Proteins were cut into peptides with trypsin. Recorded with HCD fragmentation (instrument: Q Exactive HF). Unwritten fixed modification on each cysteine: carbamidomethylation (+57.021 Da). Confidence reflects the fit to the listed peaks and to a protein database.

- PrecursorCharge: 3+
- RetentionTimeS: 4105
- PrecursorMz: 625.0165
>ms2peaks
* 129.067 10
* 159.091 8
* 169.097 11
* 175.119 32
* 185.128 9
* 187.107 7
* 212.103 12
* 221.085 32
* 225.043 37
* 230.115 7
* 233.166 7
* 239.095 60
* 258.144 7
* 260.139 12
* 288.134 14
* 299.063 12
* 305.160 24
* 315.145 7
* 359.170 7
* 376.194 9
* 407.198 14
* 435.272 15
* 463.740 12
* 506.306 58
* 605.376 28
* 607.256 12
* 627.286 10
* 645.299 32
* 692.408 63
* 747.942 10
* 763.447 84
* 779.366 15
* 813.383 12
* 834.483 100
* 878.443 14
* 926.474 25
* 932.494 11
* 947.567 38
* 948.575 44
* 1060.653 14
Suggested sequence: TWQTQPALLAASVAIFR 99%
Formula: C87H137N23O23 | Calculated mass: 1872.0258 Da | Precursor mass error: +1.0 ppm | Explained intensity: 72% | Bonds covered: 11 of 16 | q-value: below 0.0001 | Measured neutral mass: 1872.028 Da | Stretches of unproven order: T1-W2, Q3-Q5, P6-A7, I15-F16
Peak annotations: 159.091: immonium W, 169.097: int. PA, 175.119: y1, 185.128: int. AL, 187.107: int. SV, 212.103: int. QT-H2O, 230.115: int. QT, 258.144: int. ASV, 260.139: a2, 288.134: b2, 305.160: y2-NH3, 315.145: int. WQ, 435.272: y3, 506.306: y4, 605.376: y5, 627.286: b5-H2O, 645.299: b5, 692.408: y6, 763.447: y7, 813.383: b7, 834.483: y8, 926.474: b8, 947.567: y9, 948.575: y9 isotope, 1060.653: y10